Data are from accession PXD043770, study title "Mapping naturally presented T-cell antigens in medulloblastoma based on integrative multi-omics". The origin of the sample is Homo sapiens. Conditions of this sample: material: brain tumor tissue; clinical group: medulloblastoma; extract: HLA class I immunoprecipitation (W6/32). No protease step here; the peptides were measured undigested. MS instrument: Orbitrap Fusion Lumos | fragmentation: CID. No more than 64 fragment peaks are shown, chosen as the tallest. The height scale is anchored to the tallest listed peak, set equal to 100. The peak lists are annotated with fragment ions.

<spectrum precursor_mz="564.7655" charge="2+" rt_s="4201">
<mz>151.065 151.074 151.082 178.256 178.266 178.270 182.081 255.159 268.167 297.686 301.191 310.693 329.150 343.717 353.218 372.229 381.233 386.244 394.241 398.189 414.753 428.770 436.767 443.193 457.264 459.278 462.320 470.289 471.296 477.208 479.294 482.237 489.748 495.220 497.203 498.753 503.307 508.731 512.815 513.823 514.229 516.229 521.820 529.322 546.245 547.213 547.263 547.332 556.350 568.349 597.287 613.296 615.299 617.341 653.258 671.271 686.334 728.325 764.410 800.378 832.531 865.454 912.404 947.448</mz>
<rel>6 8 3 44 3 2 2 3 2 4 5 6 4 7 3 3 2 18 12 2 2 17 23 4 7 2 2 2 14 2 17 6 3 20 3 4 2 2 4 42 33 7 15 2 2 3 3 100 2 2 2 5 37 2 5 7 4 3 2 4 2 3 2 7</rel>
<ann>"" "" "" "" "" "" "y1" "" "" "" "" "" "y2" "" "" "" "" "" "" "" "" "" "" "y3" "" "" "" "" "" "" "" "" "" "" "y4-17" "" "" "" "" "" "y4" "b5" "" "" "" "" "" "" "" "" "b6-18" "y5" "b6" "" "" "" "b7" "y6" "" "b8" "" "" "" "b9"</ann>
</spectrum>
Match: ATDLDVANFY
Confidence in the match: 0.99
Competing matches: none in contention
Modified residues: none
Molecular formula: C51H73N11O18
Bond coverage: 6 of 9
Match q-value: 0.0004
Organism: Homo sapiens
Order not shown by the fragments: A1-L4